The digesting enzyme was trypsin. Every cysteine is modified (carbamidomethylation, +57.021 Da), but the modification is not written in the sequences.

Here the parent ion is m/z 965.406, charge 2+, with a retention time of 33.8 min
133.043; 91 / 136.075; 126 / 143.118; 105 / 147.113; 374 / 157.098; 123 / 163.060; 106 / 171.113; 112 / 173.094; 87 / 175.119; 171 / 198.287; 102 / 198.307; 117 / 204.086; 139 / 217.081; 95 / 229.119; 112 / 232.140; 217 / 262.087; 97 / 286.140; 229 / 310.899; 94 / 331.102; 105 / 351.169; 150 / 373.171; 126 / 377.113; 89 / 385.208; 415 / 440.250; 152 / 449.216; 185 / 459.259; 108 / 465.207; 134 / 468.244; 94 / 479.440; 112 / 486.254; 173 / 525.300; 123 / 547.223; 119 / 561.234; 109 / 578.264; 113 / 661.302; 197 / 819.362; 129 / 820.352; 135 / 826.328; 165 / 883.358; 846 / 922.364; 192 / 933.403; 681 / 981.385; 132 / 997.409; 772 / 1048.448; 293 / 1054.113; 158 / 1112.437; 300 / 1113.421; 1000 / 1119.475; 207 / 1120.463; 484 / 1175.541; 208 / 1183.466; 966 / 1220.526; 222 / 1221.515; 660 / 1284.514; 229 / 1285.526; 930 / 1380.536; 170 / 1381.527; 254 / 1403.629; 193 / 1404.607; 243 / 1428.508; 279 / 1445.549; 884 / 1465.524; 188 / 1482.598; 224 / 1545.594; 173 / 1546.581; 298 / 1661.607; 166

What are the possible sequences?
VGIDTCTADNGTM(ox)ENGMK, 85%; alternatively VGIDTCTADNGTMENGM(ox)K, 15%

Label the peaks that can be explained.
m/z 133.043: Imm-C(cam)
m/z 147.113: y1
m/z 157.098: b2
m/z 286.140: int. GID
m/z 377.113: int. DTC
m/z 385.208: b4
m/z 449.216: y4
m/z 468.244: b5-H2O
m/z 486.254: b5
m/z 561.234: y5-NH3
m/z 578.264: y5
m/z 819.362: y8-CH4SO
m/z 826.328: y7
m/z 883.358: y8
m/z 933.403: b9
m/z 997.409: y9
m/z 1112.437: y10
m/z 1119.475: y11-CH4SO
m/z 1183.466: y11
m/z 1220.526: y12-CH4SO
m/z 1284.514: y12
m/z 1545.594: y14

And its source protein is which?
Methyltransferase (SMACR_05314, A0A8S8ZY20), residues 280 to 297.

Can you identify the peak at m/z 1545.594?
That peak, m/z 1545.594, is y14: the last 14 residues (TCTADNGTMENGMK), charge 1+.